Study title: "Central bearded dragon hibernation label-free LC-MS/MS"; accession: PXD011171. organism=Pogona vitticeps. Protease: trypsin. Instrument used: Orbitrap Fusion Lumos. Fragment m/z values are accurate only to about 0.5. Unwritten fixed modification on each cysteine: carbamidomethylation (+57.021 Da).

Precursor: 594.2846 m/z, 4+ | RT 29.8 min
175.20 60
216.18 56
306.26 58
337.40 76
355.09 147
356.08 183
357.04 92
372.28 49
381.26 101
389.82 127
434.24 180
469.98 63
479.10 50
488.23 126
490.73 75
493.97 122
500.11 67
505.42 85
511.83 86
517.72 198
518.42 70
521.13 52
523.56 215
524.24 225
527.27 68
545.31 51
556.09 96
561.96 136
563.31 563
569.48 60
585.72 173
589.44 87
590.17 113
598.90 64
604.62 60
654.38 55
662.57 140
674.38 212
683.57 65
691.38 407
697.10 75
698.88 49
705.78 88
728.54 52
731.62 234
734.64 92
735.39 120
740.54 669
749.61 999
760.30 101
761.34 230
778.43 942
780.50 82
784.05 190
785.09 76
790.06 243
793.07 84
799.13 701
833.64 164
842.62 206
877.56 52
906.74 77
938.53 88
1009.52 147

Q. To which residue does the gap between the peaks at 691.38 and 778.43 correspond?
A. With a residue mass of 87.03, serine (S) matches the gap of 87.05.

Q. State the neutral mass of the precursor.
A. With 1.00728 as the proton mass, (m/z − 1.00728) × 4 = 2373.109 Da.

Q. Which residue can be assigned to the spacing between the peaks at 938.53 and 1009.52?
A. The gap is 70.99, which matches alanine (A), residue mass 71.04.

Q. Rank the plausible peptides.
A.
  TAQTRENHAKADSSVSQEQMR	confident, 99%

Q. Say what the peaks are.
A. 175.20 [y1], 306.26 [y2], 389.82 [y6++], 434.24 [y3], 469.98 [b8++], 505.42 [b9++], 545.31 [y4-H2O], 563.31 [y4], 569.48 [b10++], 590.17 [parent-H2O++++], 662.57 [b12++], 674.38 [y5-NH3 or y12-H2O++], 683.57 [y12++], 691.38 [y5], 705.78 [b13++], 740.54 [b14-H2O++], 749.61 [b14++], 761.34 [y6-NH3], 778.43 [y6], 790.06 [b15-H2O++], 799.13 [b15++], 833.64 [b16-H2O++], 842.62 [b16++], 877.56 [y7], 906.74 [b17++], 938.53 [b8], 1009.52 [b9]

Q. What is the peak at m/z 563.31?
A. m/z 563.31 is identified as y4, representing the last 4 residues (EQMR), charge 1+.

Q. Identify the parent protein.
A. Protein kinase C and casein kinase substrate in neurons protein 3 isoform X1 (PACSIN3, A0ABM5F9P9), residues 187 to 207.

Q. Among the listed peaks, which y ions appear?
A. y1, y2, y3, y4, y5, y6, y7 and y12.